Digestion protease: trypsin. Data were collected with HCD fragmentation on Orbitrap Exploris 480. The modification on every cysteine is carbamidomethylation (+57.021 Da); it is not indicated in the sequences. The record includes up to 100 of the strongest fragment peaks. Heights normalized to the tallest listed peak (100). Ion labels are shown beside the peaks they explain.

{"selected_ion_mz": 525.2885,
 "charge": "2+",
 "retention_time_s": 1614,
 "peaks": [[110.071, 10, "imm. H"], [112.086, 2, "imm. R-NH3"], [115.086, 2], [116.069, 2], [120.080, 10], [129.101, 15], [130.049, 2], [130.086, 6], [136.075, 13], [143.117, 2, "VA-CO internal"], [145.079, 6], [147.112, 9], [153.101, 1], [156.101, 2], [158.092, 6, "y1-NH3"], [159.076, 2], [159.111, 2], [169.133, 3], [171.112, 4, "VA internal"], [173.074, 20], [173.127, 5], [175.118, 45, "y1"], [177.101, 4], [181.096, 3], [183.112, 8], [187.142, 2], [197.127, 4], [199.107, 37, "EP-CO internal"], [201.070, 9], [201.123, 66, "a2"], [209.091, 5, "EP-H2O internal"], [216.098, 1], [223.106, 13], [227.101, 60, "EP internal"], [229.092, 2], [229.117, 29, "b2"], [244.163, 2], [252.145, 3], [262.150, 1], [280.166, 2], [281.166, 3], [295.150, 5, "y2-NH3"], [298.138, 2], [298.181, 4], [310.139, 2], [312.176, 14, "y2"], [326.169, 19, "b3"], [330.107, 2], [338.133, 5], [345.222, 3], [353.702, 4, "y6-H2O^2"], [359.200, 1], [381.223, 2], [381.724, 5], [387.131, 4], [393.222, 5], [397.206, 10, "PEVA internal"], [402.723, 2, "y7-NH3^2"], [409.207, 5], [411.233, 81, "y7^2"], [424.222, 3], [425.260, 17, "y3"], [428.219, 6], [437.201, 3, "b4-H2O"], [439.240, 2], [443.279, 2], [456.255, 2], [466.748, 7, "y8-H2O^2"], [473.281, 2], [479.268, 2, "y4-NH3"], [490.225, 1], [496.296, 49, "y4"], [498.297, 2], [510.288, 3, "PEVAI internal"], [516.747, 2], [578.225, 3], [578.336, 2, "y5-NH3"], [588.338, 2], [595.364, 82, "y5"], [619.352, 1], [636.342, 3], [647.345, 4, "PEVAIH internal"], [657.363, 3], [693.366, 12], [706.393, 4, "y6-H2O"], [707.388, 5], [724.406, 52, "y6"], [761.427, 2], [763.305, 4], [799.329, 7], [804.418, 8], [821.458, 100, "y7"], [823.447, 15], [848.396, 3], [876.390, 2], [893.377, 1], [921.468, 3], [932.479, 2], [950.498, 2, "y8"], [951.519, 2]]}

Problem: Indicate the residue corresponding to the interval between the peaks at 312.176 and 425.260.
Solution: The peaks are 113.084 apart, matching leucine or isoleucine (L/I) with residue mass 113.084.

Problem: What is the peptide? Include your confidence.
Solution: VEPEVAIHR
Confidence: 99%

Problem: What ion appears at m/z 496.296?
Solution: m/z 496.296, ion y4, the last 4 residues (AIHR), charge 1+.